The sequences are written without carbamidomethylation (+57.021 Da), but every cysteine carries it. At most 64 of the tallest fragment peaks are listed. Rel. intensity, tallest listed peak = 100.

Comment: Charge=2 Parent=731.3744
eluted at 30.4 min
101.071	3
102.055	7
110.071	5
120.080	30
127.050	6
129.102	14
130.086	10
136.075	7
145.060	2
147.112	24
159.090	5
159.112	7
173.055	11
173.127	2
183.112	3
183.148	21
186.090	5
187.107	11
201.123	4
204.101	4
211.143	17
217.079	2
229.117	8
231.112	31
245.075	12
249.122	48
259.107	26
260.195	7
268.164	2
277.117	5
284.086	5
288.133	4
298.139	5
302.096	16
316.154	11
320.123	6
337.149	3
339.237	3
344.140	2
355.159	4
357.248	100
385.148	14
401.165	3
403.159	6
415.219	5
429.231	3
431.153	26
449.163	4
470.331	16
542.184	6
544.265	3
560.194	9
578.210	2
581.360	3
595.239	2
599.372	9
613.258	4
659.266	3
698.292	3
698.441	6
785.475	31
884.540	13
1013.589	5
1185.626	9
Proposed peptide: EFGDEVSVEIPIK (secure)
Modified residues: none
Precursor mass error: -3.8 ppm
Matched intensity: 80%
Bond coverage: 10 of 12
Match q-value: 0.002
Protein match: Single-stranded nucleic acid-binding protein (SBP1, P10080)
Protein's organism: Saccharomyces cerevisiae
Measured neutral mass: 1460.734 Da
Assigned peaks: y3 at 357.248 | a2 at 249.122 | y7 at 785.475 | Imm-F at 120.080 | b2-H2O at 259.107 | b4-H2O at 431.153 | y1 at 147.112 | internal IP-CO at 183.148 | internal IP at 211.143 | internal GDE at 302.096 | y4 at 470.331 | y1-H2O at 129.102 | y8 at 884.540 | internal DE at 245.075 | internal VS at 187.107 | internal GD at 173.055 | y1-NH3 at 130.086 | b5-H2O at 560.194 | y11 at 1185.626 | y5 at 599.372 | internal EV at 229.117 | a1 at 102.055 | y2 at 260.195 | internal VS-CO at 159.112 | internal FGD at 320.123 | y6 at 698.441 | internal GDE-H2O at 284.086 | b2 at 277.117 | y9 at 1013.589 | internal EVSV at 415.219 | internal EV-CO at 201.123 | b4 at 449.163 | internal GDEV at 401.165 | y3-H2O at 339.237 | internal SVEI at 429.231 | y5-H2O at 581.360 | b6-H2O at 659.266 | internal DEV at 344.140 | b5 at 578.210 | internal GD-CO at 145.060 | internal DE-CO at 217.079

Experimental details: The sample derives from Saccharomyces cerevisiae. Proteins were proteolysed with trypsin. Spectra from Q Exactive HF, fragmentation method HCD.